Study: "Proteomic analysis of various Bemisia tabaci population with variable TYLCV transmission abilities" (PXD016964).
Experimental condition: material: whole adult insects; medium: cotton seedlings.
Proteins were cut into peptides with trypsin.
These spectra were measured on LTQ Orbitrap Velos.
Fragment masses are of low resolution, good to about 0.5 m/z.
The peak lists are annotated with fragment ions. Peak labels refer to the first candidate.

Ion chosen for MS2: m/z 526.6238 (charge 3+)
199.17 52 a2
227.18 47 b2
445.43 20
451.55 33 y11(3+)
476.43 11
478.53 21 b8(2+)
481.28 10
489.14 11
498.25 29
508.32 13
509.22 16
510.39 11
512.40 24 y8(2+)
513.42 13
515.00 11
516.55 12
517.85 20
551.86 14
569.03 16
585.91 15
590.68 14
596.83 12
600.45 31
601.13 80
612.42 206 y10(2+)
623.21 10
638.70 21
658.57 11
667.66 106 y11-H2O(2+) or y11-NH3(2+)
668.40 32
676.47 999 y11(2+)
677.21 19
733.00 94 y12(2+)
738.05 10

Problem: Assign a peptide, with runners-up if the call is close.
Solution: LLQSIRDEFLTDK
Posterior probability: 0.99
Alternative assignments: none close

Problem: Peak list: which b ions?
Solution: b2 and b8.